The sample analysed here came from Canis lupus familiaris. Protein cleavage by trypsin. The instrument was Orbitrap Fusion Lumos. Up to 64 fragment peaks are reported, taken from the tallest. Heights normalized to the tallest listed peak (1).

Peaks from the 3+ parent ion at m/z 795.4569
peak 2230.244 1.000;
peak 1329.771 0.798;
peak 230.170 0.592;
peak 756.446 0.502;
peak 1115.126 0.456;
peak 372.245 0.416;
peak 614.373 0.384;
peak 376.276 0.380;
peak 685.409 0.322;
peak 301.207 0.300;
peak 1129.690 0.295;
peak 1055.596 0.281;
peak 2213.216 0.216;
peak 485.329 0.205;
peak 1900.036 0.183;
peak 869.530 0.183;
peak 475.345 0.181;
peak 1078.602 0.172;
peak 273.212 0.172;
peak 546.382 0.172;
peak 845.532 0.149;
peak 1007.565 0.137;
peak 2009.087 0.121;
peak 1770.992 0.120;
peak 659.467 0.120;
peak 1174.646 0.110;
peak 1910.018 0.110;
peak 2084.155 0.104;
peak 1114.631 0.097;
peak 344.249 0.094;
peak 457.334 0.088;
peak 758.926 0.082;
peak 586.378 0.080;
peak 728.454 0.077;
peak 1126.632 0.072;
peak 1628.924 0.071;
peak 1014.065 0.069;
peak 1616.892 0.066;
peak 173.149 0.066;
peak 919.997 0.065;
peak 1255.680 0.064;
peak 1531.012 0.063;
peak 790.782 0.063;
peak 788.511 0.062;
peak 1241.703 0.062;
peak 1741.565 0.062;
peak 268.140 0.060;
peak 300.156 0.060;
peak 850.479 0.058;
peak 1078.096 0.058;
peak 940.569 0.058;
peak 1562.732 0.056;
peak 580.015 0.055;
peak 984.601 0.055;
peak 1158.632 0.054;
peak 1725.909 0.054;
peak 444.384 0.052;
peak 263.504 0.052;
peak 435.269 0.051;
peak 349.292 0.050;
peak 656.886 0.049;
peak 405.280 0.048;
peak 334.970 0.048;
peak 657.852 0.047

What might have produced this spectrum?
- (tmt)-AALEAAIADAEQRGELAVK(tmt)	99%

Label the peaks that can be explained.
y10 (1329.771); whole tag (230.170); b6 (756.446); b2 (372.245); b4 (614.373); y1 (376.276); b5 (685.409); b1 (301.207); y8 (1129.690); b9 (1055.596); b3 (485.329); y16 (1900.036); b7 (869.530); y2 (475.345); a1 (273.212); y3 (546.382); y6 (845.532); b18 (2009.087); y15 (1770.992); y4 (659.467); b17 (1910.018); y18 (2084.155); a2 (344.249); a3 (457.334); a4 (586.378); a6 (728.454); b10 (1126.632); y13 (1628.924); b16^2 (919.997); b11 (1255.680); y5 (788.511); y9-NH3 (1241.703); int IAD (300.156); y14^2 (850.479); b8 (940.569); y7-NH3 (984.601); b15 (1725.909)

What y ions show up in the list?
y1, y2, y3, y4, y5, y6, y8, y10, y13, y14, y15, y16 and y18.

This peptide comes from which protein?
Keratin, type II cytoskeletal 8 (KRT8, A0A8C0TLW9), residues 337 to 355.